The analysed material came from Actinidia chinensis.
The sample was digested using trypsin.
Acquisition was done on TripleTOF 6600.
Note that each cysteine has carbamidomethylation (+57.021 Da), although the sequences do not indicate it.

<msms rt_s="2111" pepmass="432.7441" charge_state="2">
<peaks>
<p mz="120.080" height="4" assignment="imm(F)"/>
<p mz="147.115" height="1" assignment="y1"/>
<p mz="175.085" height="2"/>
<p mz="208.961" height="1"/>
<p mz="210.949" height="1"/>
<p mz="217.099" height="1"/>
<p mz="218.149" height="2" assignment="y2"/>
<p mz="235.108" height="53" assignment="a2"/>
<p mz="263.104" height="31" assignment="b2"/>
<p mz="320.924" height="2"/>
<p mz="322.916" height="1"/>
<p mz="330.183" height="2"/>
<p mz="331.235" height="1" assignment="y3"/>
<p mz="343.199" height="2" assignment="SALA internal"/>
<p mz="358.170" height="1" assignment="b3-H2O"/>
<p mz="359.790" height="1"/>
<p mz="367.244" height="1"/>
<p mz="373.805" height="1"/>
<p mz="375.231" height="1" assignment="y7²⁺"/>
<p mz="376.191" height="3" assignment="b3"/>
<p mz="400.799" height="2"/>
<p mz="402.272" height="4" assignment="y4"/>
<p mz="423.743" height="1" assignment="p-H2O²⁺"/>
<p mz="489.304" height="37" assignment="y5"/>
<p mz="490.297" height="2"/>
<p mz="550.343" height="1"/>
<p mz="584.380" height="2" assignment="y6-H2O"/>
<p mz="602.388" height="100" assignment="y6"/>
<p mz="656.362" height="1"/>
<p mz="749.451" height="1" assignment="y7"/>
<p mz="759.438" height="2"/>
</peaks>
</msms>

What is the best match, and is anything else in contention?
1. DFLSALAK (firm, 99%)